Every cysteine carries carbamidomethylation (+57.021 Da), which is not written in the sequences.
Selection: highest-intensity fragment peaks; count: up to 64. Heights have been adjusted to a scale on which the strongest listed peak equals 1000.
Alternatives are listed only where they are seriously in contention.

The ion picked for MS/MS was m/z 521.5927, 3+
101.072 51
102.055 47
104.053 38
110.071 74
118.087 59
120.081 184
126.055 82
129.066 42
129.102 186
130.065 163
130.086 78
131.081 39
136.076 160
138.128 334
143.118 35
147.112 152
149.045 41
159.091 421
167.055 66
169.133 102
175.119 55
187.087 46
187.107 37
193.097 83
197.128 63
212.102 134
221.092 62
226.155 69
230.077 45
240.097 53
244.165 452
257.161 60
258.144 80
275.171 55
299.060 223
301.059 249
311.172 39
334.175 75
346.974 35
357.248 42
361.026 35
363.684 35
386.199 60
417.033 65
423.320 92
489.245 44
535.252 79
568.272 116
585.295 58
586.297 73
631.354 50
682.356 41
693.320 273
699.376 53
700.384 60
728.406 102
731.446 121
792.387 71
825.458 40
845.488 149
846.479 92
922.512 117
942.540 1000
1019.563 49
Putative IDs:
#1 QQLNTWVSAMEQK [99%]
Modified residues: none | Theoretical neutral mass: 1561.7559 Da | Precursor mass error: +0.3 ppm | Explained intensity: 26% | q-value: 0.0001 | Protein: Serpin H1 (serpinh1a, A8WFU6) | Species: Danio rerio | Measured neutral mass: 1561.756 Da | Residues whose order the peaks leave open: Q1-T5, S8-A9, M10-E11
Labelled peaks: a1 (101.072); imm E (102.055); imm M (104.053); y1-H2O (129.102); y1-NH3 (130.086); y1 (147.112); imm W (159.091); b2-NH3 (240.097); y2-H2O (257.161); y2-NH3 (258.144); y2 (275.171); y3-H2O (386.199); y4 (535.252); b5-NH3 (568.272); b5 (585.295); y6 (693.320); y7 (792.387)

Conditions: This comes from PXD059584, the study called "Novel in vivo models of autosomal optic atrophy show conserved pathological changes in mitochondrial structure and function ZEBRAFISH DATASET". Taxon: Danio rerio. The sample was digested using trypsin. Instrument of acquisition: Q Exactive. The peak lists were processed by MaxQuant, which moves fragments of known charge to their 1+ m/z.